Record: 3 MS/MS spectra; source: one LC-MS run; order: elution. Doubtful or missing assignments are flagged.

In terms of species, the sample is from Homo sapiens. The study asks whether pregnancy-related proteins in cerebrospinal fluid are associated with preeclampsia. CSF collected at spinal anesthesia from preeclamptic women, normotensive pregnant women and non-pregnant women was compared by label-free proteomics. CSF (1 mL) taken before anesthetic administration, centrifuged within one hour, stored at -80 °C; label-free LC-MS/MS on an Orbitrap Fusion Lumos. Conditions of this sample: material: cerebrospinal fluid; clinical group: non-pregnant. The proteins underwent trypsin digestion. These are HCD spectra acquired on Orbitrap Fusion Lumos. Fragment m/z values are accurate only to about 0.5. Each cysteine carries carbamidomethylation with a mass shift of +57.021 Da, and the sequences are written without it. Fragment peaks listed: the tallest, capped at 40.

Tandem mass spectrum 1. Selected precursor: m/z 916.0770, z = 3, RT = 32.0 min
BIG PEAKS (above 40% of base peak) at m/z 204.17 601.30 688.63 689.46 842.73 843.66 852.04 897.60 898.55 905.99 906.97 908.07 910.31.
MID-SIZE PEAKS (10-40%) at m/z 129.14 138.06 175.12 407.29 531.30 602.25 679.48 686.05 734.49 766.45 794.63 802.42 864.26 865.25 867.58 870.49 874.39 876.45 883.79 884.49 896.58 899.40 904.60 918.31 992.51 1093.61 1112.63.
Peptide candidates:
- GEDSSEEKHLEEPGETQN[+0.9840]AFLNER (40%)
- GEDSSEEKHLEEPGETQNAFLN[+0.9840]ER (25%)
- GEDSSEEKHLEEPGETQ[+0.9840]NAFLNER (5%)
The fragments leave the site open.
Peak labels for the first candidate: 175.12 -> y1, 531.30 -> y4, 686.05 -> b12++, 688.63 -> y12++, 734.49 -> b13++, 864.26 -> y7, 865.25 -> y7 iso1, 874.39 -> y15++, 910.31 -> precursor-H2O+++, 992.51 -> y8, 1093.61 -> y9, 1112.63 -> b10

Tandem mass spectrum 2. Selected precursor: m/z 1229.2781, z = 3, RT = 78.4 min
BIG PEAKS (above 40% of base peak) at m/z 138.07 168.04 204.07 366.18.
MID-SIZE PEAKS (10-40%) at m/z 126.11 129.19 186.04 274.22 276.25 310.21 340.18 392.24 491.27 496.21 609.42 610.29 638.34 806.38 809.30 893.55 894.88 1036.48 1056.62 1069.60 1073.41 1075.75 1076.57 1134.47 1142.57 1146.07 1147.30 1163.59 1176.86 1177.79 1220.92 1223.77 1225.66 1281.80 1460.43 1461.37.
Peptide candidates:
- VFDEFKPLVEEPQNLIKQNCELFEQ[+0.9840]LGEYK selected as M+1 (45%)
- VFDEFKPLVEEPQNLIKQ[+0.9840]NCELFEQLGEYK selected as M+1 (40%)
Peak labels for the first candidate: 129.19 -> y1-H2O, 310.21 -> y2, 491.27 -> b4, 496.21 -> y4, 609.42 -> y5, 638.34 -> b5, 893.55 -> b15++, 1075.75 -> b9, 1176.86 -> y19++, 1460.43 -> y24++

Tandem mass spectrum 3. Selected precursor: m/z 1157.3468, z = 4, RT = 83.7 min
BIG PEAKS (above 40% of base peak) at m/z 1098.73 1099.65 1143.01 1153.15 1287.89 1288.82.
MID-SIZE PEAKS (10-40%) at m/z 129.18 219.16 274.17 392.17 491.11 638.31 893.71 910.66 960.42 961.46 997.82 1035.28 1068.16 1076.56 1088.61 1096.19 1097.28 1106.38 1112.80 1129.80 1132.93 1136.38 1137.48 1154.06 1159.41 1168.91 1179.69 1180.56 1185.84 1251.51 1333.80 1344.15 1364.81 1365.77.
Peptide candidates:
- VFDEFKPLVEEPQNLIKQNCELFEQ[+0.9840]LGEYKFQNALLVR (45%)
- VFDEFKPLVEEPQNLIKQNCELFEQLGEYKFQNALLVR selected as M+1 (10%)
- VFDEFKPLVEEPQNLIKQ[+0.9840]NCELFEQLGEYKFQNALLVR (5%)
- VFDEFKPLVEEPQNLIKQNCELFEQLGEYKFQ[+0.9840]NALLVR (5%)
Peak labels for the first candidate: 219.16 -> a2, 274.17 -> y2, 491.11 -> b4, 638.31 -> b5, 893.71 -> b15++, 960.42 -> y8, 1035.28 -> y17++, 1088.61 -> y9, 1098.73 -> y27+++, 1153.15 -> precursor-H2O++++, 1179.69 -> y19++, 1251.51 -> y10, 1287.89 -> y32+++, 1333.80 -> b11, 1364.81 -> y22++